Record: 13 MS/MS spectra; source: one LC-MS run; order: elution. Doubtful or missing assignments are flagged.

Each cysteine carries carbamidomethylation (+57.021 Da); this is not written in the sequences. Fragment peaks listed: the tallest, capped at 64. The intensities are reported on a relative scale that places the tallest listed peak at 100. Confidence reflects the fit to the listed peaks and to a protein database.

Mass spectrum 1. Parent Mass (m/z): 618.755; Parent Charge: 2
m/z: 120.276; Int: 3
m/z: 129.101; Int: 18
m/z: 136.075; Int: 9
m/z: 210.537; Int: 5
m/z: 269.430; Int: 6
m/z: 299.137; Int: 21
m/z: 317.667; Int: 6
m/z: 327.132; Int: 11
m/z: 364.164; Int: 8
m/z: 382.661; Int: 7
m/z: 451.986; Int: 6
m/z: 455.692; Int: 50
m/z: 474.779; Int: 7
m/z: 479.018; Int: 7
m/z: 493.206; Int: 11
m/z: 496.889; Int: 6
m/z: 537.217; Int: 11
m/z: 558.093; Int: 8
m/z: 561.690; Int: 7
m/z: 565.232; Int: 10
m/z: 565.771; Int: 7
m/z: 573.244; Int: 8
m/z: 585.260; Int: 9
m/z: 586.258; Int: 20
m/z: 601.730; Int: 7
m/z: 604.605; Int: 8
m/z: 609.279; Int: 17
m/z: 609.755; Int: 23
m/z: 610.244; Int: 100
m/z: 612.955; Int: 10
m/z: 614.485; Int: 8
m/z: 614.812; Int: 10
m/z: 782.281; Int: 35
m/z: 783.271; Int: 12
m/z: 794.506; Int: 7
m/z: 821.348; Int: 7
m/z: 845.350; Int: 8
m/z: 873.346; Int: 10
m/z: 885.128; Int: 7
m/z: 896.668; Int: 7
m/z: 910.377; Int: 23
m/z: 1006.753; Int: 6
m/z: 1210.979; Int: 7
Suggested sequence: YYKCEECGK
Confidence: high, 99%
Next best: none found
Mods: only the fixed ones
Order not fixed by the main ion series: C4-E5, C7-K9
Peak labels: 364.164 = y3 | 493.206 = y4 | 782.281 = y6 | 910.377 = y7 | 455.692 = y7++ | 537.217 = y8++ | 327.132 = b2 | 873.346 = b6 | 129.101 = y1-H2O | 299.137 = a2 | 845.350 = a6 | 609.755 = parent-H2O++ | 610.244 = parent-NH3++ | 136.075 = immonium Y

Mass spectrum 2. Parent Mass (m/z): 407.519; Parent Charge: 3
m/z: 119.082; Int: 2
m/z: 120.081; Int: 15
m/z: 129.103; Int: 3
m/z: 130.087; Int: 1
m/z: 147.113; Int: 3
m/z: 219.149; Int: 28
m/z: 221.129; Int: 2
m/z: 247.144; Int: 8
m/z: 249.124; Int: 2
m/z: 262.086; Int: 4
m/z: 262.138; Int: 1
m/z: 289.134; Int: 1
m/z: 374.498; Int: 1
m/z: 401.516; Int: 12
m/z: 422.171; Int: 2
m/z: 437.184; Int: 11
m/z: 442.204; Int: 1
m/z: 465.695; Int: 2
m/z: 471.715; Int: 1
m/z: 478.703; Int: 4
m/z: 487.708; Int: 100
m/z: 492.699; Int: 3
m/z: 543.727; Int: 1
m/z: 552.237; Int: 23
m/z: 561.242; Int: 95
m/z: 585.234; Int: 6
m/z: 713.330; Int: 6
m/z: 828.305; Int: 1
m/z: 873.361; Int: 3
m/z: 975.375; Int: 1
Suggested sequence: VFTCKYCDK
Confidence: high, 99%
Next best: none found
Mods: only the fixed ones
Order not fixed by the main ion series: none
Peak labels: 147.113 = y1 | 262.138 = y2 | 422.171 = y3 | 585.234 = y4 | 713.330 = y5 | 873.361 = y6 | 437.184 = y6++ | 487.708 = y7++ | 561.242 = y8++ | 374.498 = y8+++ | 247.144 = b2 | 129.103 = y1-H2O | 130.087 = y1-NH3 | 478.703 = y7-H2O++ | 552.237 = y8-H2O++ | 219.149 = a2 | 401.516 = parent-H2O+++ | 221.129 = int FT-CO | 249.124 = int FT | 262.086 = int TC | 289.134 = int CK | 120.081 = immonium F

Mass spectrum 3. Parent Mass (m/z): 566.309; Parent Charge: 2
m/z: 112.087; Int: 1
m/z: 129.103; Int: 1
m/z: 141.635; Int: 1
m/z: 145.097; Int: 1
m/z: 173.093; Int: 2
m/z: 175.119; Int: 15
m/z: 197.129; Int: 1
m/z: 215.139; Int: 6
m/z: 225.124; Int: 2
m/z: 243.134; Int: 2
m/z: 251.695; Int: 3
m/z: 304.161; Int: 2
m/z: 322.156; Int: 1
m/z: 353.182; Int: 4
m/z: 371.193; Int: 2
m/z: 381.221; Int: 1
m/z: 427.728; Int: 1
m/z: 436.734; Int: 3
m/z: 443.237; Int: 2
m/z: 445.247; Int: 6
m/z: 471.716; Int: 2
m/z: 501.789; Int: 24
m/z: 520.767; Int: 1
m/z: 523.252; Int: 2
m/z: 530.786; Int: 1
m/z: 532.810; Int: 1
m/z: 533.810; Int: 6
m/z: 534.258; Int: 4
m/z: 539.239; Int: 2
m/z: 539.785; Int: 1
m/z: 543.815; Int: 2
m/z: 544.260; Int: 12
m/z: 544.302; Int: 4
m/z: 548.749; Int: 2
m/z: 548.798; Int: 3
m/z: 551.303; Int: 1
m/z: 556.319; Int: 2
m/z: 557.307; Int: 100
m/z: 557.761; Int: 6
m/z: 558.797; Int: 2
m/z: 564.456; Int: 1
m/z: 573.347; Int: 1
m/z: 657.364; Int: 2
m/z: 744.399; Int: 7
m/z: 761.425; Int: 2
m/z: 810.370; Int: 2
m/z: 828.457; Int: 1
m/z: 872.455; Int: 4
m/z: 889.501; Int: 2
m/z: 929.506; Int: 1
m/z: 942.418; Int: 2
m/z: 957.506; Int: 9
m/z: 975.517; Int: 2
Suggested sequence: EIQSTLRER
Confidence: high, 99%
Next best: none found
Mods: none
Order not fixed by the main ion series: S4-T5, L6-R7
Peak labels: 175.119 = y1 | 304.161 = y2 | 573.347 = y4 | 761.425 = y6 | 381.221 = y6++ | 445.247 = y7++ | 501.789 = y8++ | 243.134 = b2 | 371.193 = b3 | 828.457 = b7 | 957.506 = b8 | 443.237 = y3-NH3 | 556.319 = y4-NH3 | 657.364 = y5-NH3 | 744.399 = y6-NH3 | 872.455 = y7-NH3 | 436.734 = y7-NH3++ | 225.124 = b2-H2O | 353.182 = b3-H2O | 215.139 = a2 | 929.506 = a8 | 557.307 = parent-H2O++ | 112.087 = immonium R-NH3

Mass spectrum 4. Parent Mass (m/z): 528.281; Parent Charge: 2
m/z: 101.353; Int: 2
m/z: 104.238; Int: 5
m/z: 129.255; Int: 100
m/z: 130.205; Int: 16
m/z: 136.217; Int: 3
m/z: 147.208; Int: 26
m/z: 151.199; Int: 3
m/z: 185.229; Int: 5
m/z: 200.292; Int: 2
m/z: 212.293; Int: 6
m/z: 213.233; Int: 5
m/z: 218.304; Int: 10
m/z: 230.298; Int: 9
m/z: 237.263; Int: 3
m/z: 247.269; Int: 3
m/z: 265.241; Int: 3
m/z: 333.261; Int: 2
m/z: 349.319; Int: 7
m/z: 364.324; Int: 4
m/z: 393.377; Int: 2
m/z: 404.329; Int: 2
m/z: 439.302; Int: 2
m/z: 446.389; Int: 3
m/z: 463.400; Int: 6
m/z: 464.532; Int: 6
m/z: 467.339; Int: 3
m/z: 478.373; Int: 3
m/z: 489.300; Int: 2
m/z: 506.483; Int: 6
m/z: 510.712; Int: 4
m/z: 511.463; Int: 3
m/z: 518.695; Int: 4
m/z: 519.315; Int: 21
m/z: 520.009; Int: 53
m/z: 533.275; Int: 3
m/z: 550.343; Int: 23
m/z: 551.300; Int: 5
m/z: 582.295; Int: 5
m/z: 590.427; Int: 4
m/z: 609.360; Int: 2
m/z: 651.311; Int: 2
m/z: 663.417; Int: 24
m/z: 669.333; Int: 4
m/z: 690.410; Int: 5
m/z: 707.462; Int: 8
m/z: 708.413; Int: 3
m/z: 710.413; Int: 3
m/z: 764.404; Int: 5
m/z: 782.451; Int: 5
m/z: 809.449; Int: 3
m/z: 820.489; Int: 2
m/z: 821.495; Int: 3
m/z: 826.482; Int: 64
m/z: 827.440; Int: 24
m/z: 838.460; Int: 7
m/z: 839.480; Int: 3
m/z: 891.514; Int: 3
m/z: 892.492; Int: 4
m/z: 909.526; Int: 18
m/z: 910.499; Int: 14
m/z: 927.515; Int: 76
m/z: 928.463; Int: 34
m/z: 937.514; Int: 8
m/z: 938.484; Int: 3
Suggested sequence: KTYLSNMAK
Confidence: low, 60%
Next best: none found
Peak labels: nothing assigned

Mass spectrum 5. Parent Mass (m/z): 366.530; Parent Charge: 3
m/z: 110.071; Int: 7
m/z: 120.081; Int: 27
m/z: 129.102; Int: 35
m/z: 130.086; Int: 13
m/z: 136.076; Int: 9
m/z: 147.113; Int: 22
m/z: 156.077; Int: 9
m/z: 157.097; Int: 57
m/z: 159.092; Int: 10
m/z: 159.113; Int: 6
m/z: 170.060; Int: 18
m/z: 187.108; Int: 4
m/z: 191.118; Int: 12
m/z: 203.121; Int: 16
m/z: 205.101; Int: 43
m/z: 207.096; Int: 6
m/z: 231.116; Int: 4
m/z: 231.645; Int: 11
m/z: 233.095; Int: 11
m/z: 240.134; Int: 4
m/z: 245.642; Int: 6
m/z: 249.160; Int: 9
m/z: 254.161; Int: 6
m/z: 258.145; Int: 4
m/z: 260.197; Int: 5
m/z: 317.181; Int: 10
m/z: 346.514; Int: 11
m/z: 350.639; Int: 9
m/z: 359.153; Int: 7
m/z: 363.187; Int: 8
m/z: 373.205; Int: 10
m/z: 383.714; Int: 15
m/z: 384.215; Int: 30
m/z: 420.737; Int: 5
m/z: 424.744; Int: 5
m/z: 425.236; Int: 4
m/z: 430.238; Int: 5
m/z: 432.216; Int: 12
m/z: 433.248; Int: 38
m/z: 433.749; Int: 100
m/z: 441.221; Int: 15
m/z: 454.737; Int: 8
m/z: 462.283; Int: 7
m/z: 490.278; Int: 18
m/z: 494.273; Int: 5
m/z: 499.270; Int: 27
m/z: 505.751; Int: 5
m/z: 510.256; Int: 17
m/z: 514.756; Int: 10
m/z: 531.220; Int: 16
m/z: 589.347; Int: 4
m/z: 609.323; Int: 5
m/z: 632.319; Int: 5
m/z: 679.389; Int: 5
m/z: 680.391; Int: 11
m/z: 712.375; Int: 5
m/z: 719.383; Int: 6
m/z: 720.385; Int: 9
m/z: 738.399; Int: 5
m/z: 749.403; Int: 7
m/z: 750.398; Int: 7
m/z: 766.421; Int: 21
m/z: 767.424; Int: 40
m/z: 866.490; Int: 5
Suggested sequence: TMVSTRFQK
Confidence: high, 99%
Next best: none found
Mods: none
Order not fixed by the main ion series: T1-M2, T5-Q8
Peak labels: 147.113 = y1 | 679.389 = y5 | 766.421 = y6 | 383.714 = y6++ | 433.248 = y7++ | 233.095 = b2 | 129.102 = y1-H2O | 130.086 = y1-NH3 | 258.145 = y2-NH3 | 205.101 = a2 | 120.081 = immonium F

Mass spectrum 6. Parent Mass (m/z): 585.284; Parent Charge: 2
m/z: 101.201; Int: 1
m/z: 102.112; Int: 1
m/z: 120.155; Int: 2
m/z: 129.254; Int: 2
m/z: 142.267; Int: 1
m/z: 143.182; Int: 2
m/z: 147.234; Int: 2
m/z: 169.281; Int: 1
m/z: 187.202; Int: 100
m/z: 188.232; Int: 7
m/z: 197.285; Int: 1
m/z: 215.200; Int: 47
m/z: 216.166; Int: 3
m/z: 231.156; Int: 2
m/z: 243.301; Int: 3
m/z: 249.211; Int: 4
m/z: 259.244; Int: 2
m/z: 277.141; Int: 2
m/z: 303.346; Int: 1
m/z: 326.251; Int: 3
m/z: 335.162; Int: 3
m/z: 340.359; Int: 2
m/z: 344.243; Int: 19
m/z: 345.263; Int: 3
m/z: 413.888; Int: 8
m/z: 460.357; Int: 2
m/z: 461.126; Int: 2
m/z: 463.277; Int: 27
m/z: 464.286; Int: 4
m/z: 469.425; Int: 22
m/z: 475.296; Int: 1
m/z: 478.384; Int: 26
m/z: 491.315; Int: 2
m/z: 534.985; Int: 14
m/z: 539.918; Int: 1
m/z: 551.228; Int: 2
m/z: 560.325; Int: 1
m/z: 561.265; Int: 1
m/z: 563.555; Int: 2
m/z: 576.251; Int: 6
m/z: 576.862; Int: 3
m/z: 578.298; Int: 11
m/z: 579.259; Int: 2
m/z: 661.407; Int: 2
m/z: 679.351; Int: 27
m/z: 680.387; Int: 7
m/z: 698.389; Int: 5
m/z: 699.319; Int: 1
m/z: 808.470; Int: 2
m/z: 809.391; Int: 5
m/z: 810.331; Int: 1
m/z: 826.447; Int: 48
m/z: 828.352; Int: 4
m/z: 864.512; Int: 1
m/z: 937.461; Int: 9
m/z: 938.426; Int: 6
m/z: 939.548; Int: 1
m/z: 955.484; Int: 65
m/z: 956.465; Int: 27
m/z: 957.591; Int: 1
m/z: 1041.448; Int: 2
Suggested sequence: TLEFTDCRK
Confidence: low, 60%
Next best: none found
Peak labels: nothing assigned

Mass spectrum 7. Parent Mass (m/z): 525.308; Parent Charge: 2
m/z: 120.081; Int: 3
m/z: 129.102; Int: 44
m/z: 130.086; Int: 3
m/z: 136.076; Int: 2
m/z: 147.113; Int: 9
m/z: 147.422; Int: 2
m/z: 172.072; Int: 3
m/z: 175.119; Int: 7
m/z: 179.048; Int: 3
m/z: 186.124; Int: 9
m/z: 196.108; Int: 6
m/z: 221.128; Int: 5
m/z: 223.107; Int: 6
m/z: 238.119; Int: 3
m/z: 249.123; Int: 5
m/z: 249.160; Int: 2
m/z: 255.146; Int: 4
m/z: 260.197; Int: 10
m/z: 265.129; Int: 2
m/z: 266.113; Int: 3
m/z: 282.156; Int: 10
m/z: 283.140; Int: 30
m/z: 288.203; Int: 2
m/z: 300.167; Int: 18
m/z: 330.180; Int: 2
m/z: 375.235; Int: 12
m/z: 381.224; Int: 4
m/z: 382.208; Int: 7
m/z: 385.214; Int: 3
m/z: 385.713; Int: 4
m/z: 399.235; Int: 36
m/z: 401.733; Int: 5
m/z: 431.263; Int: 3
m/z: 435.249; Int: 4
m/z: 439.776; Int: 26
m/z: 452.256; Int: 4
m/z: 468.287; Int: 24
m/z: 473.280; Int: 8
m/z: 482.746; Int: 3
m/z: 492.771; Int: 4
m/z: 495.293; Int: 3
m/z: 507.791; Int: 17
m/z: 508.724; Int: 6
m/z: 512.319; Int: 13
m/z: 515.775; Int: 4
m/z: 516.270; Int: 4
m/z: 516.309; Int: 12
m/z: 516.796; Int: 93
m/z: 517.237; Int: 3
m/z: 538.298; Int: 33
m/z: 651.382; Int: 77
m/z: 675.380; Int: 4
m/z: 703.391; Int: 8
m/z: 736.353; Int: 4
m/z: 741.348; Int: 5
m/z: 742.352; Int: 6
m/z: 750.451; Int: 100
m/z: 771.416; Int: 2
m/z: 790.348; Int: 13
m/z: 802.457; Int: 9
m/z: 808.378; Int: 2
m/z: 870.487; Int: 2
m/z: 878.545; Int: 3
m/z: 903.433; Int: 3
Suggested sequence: NGKVLYSIR
Confidence: high, 99%
Next best: none found
Mods: none
Order not fixed by the main ion series: none
Peak labels: 175.119 = y1 | 288.203 = y2 | 375.235 = y3 | 538.298 = y4 | 651.382 = y5 | 750.451 = y6 | 878.545 = y7 | 439.776 = y7++ | 468.287 = y8++ | 172.072 = b2 | 300.167 = b3 | 399.235 = b4 | 512.319 = b5 | 675.380 = b6 | 431.263 = y7-NH3++ | 282.156 = b3-H2O | 283.140 = b3-NH3 | 381.224 = b4-H2O | 382.208 = b4-NH3 | 495.293 = b5-NH3 | 516.309 = parent-H2O++ | 516.796 = parent-NH3++ | 186.124 = int GK | 136.076 = immonium Y

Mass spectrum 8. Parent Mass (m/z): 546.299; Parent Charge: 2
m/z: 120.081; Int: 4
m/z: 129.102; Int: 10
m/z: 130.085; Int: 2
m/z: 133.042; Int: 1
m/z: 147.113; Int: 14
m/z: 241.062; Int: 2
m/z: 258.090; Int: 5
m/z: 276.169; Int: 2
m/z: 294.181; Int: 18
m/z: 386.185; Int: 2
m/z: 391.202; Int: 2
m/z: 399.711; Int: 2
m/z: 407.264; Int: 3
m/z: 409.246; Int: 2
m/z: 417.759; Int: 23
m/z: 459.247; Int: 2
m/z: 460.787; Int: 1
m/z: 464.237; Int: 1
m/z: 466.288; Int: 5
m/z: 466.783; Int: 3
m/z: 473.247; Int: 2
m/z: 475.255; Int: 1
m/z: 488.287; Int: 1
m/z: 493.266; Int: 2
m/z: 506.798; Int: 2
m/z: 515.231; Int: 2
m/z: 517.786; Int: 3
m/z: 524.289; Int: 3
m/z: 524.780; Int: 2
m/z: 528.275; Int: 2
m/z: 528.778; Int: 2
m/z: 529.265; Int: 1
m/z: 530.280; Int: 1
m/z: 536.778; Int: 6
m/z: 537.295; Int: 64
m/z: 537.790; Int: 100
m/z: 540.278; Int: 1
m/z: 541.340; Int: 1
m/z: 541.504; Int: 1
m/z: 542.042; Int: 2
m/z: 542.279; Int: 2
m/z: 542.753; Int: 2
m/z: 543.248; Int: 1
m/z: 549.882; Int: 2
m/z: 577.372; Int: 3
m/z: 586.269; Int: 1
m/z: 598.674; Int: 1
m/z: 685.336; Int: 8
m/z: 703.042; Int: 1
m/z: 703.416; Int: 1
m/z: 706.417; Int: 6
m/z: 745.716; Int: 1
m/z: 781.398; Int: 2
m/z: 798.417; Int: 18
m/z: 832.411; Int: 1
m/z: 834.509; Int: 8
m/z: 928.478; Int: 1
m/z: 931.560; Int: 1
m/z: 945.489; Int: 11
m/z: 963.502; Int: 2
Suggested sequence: CPKEAVIFK
Confidence: high, 99%
Next best: none found
Mods: only the fixed ones
Order not fixed by the main ion series: none
Peak labels: 147.113 = y1 | 294.181 = y2 | 407.264 = y3 | 577.372 = y5 | 706.417 = y6 | 834.509 = y7 | 417.759 = y7++ | 931.560 = y8 | 466.288 = y8++ | 258.090 = b2 | 386.185 = b3 | 515.231 = b4 | 586.269 = b5 | 685.336 = b6 | 798.417 = b7 | 399.711 = b7++ | 945.489 = b8 | 473.247 = b8++ | 129.102 = y1-H2O | 130.085 = y1-NH3 | 276.169 = y2-H2O | 409.246 = y7-NH3++ | 781.398 = b7-NH3 | 391.202 = b7-NH3++ | 464.237 = b8-H2O++ | 133.042 = a1 | 537.295 = parent-H2O++ | 537.790 = parent-NH3++ | 120.081 = immonium F

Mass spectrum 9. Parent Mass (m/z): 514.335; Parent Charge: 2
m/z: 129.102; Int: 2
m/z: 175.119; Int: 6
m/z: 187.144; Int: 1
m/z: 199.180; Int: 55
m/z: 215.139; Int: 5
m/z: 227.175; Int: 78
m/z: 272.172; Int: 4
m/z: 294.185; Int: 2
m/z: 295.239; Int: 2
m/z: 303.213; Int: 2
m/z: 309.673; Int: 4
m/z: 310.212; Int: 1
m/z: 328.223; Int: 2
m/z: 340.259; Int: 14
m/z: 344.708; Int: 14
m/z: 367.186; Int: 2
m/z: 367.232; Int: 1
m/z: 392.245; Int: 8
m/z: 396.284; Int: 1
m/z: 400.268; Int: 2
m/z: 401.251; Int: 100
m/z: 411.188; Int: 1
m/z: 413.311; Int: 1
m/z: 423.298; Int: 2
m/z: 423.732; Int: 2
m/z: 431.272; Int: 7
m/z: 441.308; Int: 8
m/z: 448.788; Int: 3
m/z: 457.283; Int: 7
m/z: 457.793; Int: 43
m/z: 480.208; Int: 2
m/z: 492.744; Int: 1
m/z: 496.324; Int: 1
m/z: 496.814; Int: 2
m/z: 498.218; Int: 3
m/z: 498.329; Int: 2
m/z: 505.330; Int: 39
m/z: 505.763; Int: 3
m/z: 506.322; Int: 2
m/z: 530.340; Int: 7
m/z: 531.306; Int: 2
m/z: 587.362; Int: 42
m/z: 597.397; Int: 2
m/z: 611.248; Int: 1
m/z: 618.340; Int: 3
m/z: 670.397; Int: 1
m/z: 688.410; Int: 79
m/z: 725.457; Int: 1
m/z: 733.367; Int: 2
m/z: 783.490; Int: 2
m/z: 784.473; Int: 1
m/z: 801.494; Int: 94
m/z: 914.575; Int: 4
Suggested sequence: LLLTGVQKR
Confidence: high, 99%
Next best: none found
Mods: none
Order not fixed by the main ion series: none
Peak labels: 175.119 = y1 | 303.213 = y2 | 431.272 = y3 | 530.340 = y4 | 587.362 = y5 | 294.185 = y5++ | 688.410 = y6 | 344.708 = y6++ | 801.494 = y7 | 401.251 = y7++ | 914.575 = y8 | 457.793 = y8++ | 227.175 = b2 | 340.259 = b3 | 441.308 = b4 | 498.329 = b5 | 597.397 = b6 | 725.457 = b7 | 670.397 = y6-H2O | 783.490 = y7-H2O | 784.473 = y7-NH3 | 392.245 = y7-H2O++ | 448.788 = y8-H2O++ | 423.298 = b4-H2O | 199.180 = a2 | 413.311 = a4 | 505.330 = parent-H2O++ | 187.144 = int LT-CO | 215.139 = int LT | 310.212 = int LLT-H2O | 328.223 = int LLT

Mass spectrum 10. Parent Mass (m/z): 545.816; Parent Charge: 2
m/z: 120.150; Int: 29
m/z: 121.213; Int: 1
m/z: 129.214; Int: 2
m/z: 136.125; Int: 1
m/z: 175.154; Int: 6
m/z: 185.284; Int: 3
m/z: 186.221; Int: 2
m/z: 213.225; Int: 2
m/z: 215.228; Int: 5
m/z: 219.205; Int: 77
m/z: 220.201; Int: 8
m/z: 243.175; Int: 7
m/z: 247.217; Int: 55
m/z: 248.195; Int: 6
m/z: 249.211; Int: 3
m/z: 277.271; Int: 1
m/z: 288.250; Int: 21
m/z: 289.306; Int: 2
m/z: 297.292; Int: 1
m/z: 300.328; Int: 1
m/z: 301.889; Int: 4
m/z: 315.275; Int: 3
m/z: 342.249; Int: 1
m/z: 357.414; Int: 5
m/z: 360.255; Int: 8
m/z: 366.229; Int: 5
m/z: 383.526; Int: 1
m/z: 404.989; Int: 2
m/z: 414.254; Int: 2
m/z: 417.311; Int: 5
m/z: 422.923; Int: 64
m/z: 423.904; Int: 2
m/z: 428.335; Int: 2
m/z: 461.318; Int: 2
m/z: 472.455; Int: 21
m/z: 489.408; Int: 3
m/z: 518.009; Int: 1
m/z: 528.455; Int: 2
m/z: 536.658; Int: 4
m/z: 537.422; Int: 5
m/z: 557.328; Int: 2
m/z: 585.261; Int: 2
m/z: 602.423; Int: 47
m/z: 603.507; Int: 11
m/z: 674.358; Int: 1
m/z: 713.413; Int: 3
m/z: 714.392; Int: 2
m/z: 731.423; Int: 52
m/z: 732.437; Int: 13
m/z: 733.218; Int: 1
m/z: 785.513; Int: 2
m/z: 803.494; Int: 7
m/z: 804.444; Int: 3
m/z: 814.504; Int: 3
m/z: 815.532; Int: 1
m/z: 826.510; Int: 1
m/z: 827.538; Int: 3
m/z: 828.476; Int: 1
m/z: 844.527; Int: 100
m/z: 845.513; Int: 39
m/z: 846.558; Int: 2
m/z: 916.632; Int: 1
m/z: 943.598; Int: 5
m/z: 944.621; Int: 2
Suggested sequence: FVLEGKEIR
Confidence: low, 60%
Next best: none found
Peak labels: 714.392 = y6-NH3

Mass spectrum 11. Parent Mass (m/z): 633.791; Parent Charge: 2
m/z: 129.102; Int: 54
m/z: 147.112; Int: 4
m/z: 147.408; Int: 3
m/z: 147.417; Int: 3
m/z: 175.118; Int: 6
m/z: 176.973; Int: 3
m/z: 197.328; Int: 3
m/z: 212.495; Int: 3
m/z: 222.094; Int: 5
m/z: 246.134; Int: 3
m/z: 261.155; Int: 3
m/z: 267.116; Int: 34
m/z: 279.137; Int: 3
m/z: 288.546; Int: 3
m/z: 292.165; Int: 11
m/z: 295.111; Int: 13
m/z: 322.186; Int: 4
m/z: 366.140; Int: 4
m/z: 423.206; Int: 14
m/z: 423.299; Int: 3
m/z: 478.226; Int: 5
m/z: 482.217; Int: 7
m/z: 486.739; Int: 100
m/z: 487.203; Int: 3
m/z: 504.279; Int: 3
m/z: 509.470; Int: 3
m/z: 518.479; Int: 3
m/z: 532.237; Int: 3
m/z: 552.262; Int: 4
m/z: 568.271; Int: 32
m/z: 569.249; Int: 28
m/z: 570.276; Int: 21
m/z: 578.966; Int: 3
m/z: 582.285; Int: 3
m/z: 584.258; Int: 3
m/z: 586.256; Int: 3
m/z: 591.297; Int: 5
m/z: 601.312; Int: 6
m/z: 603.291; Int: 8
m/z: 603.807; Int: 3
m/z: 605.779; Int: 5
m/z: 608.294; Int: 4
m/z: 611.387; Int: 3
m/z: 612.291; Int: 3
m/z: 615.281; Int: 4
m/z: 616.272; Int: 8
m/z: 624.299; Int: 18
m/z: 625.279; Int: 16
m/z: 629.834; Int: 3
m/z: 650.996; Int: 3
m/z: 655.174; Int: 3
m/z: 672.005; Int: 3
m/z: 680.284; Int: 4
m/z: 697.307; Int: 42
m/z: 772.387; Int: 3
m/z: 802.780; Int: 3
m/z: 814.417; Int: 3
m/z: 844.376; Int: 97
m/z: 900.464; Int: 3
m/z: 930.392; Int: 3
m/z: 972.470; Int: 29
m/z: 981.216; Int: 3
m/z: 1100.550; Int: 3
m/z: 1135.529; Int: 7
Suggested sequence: MYKFQSCFR
Confidence: high, 99%
Next best: none found
Mods: only the fixed ones
Order not fixed by the main ion series: none
Peak labels: 175.118 = y1 | 322.186 = y2 | 482.217 = y3 | 569.249 = y4 | 697.307 = y5 | 844.376 = y6 | 972.470 = y7 | 486.739 = y7++ | 1135.529 = y8 | 568.271 = y8++ | 295.111 = b2 | 423.206 = b3 | 570.276 = b4 | 680.284 = y5-NH3 | 478.226 = y7-NH3++ | 552.262 = b4-H2O | 267.116 = a2 | 625.279 = parent-NH3++ | 292.165 = int YK

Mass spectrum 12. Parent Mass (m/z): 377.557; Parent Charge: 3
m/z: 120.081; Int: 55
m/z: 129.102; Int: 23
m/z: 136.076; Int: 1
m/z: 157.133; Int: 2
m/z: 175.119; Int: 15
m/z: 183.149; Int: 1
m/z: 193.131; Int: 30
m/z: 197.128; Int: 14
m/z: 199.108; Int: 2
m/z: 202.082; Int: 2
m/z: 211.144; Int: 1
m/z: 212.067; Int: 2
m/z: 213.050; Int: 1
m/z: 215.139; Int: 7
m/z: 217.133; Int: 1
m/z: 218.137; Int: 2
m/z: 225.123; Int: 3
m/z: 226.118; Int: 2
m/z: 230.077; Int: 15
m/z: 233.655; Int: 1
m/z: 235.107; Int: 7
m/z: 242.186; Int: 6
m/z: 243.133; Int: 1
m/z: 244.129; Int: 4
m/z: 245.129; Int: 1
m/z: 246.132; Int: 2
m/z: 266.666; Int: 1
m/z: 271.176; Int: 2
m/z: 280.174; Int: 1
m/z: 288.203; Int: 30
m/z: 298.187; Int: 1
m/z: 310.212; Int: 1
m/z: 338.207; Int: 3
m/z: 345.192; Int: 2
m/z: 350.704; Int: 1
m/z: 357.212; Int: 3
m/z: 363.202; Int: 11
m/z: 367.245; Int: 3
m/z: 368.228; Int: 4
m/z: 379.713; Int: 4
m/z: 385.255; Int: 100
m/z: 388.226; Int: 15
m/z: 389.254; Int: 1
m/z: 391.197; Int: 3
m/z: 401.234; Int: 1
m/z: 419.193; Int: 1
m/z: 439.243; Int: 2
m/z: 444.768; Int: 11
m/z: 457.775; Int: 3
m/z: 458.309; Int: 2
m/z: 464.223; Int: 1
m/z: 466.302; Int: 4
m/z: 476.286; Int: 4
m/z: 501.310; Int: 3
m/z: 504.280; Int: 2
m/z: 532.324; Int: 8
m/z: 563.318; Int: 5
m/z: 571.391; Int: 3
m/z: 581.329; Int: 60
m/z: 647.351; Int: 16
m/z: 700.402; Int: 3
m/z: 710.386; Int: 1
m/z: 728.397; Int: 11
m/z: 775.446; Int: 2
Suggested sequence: ELLKDFPLR
Confidence: high, 99%
Next best: none found
Mods: none
Order not fixed by the main ion series: none
Peak labels: 175.119 = y1 | 288.203 = y2 | 385.255 = y3 | 193.131 = y3++ | 532.324 = y4 | 266.666 = y4++ | 647.351 = y5 | 775.446 = y6 | 388.226 = y6++ | 444.768 = y7++ | 501.310 = y8++ | 243.133 = b2 | 271.176 = y2-NH3 | 367.245 = y3-H2O | 368.228 = y3-NH3 | 379.713 = y6-NH3++ | 225.123 = b2-H2O | 338.207 = b3-H2O | 466.302 = b4-H2O | 233.655 = b4-H2O++ | 581.329 = b5-H2O | 728.397 = b6-H2O | 215.139 = a2 | 183.149 = int PL-CO | 211.144 = int PL | 217.133 = int FP-CO | 242.186 = int LK | 244.129 = int KD | 245.129 = int FP | 357.212 = int LKD | 391.197 = int KDF | 504.280 = int LKDF | 120.081 = immonium F

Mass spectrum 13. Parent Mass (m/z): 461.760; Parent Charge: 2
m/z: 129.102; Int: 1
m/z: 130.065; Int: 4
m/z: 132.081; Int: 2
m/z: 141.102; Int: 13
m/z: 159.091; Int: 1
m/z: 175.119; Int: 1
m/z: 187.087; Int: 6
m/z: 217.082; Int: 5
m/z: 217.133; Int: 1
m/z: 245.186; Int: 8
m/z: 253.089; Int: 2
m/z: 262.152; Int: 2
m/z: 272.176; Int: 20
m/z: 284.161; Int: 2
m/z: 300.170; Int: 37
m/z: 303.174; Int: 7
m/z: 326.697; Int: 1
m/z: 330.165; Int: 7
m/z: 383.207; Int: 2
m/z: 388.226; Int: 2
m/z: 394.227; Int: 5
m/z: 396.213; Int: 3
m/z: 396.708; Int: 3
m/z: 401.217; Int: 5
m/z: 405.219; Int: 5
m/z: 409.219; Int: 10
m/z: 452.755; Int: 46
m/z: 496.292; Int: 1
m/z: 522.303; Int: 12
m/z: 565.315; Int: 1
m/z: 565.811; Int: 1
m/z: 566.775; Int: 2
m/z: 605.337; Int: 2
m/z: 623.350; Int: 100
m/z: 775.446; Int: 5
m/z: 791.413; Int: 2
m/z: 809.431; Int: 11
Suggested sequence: LWTLFSR
Confidence: high, 99%
Next best: none found
Mods: none
Order not fixed by the main ion series: none
Peak labels: 175.119 = y1 | 262.152 = y2 | 409.219 = y3 | 522.303 = y4 | 623.350 = y5 | 809.431 = y6 | 405.219 = y6++ | 300.170 = b2 | 401.217 = b3 | 605.337 = y5-H2O | 303.174 = y5-H2O++ | 791.413 = y6-H2O | 396.213 = y6-H2O++ | 396.708 = y6-NH3++ | 383.207 = b3-H2O | 496.292 = b4-H2O | 272.176 = a2 | 452.755 = parent-H2O++ | 159.091 = immonium W

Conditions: Conditions of this sample: run type: standard. Spectra were acquired by HCD fragmentation. No biological sample was used; the peptides were synthesised.